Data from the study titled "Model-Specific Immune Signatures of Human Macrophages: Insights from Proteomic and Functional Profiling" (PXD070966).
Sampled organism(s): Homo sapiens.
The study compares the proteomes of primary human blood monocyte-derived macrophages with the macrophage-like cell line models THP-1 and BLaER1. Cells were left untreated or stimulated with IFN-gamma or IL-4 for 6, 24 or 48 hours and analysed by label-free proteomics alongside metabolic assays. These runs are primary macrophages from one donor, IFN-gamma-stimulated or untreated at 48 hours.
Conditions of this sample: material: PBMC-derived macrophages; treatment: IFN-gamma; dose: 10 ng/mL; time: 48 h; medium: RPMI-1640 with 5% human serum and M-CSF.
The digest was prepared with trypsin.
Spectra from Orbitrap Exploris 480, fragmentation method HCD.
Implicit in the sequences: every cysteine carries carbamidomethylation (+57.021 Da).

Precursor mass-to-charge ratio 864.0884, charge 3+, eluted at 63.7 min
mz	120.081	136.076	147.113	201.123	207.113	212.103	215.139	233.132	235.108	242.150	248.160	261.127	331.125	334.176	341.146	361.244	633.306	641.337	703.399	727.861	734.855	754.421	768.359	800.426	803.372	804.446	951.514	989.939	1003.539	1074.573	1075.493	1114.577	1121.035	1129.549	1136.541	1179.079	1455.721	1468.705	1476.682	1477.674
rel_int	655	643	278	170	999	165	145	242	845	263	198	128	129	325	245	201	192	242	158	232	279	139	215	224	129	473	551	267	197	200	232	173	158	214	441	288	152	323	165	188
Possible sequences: {"SFVLEFHFEPNEYFTNEVLTK": "very high, 99%"}
Precursor mass error: +0.2 ppm; Matched intensity: 62%; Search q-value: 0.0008; Taxon: Homo sapiens; Neutral mass: 2589.243 Da; Order taken from the database: S1-F2, L4-E9, P10-E12, N16-V18
Annotated peaks: imm(F) = 120.081, imm(Y) = 136.076, y1 = 147.113, a2 = 207.113, internal PN = 212.103, internal LT = 215.139, b2 = 235.108, y2 = 248.160, b3 = 334.176, internal EPN = 341.146, y3 = 361.244, y6 = 703.399, y12(2+) = 727.861, y7 = 804.446, y8 = 951.514, y9 = 1114.577, b9 = 1136.541, b12 = 1476.682, b12 13C = 1477.674